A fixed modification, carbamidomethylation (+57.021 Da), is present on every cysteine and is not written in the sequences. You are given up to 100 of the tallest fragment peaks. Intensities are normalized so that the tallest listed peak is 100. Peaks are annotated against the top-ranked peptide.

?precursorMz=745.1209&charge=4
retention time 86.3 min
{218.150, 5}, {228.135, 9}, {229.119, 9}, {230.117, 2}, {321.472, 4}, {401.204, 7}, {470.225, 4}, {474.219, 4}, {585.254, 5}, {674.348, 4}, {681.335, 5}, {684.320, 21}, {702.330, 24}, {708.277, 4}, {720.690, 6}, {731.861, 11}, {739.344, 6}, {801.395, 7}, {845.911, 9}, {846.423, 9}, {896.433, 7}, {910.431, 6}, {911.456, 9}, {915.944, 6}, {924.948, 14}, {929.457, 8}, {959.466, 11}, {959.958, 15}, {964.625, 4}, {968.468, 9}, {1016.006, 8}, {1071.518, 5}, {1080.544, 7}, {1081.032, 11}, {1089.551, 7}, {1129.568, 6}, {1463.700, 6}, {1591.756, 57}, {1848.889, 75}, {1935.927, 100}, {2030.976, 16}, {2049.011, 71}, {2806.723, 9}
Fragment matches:
* 218.15 = y2 +AK
* 681.34 = y12^2
* 731.86 = y13^2 +T
* 1591.76 = y14 +E
* 845.91 = y15^2 +V
* 896.43 = y16^2 +T
* 1848.89 = y17 +G
* 924.95 = y17^2
* 1935.93 = y18 +S
* 968.47 = y18^2
* 2049.01 = y19 +L
* 229.12 = b2 +VE
* 702.33 = b7
* 801.40 = b8 +V
* 929.46 = b9 +Q
* 1129.57 = b11 +LS
* 959.47 = y9-NH3
* 915.94 = y17-H2O^2
* 959.96 = y18-NH3^2
* 2030.98 = y19-H2O
* 1016.01 = y19-H2O^2
* 585.25 = b6-H2O
* 684.32 = b7-H2O
* 911.46 = b9-H2O
* 228.14 = int VQ
* 401.20 = int AESI
Proposed sequence: VETTDGVVQLSGTVETQEQSDRAESIAK
Conf.: 0.90
Mods: none | Elemental formula: C122H205N35O51 | Error: +0.7 ppm | Intensity explained: 85% | Measured neutral mass: 2976.454 Da | Order not shown by the fragments: V1-E2, T3-V7, Q17-I26, A27-K28

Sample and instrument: Taxonomy: Salmonella enterica subsp. enterica serovar Typhimurium str. 14028S. The sample: strain: 14028s (NCTC 12023); genotype: wild type; material: whole cell lysate; treatment: growth temperature 20 °C; medium: LB medium. Enzyme used for proteolysis: trypsin. The peptides were measured on Q Exactive.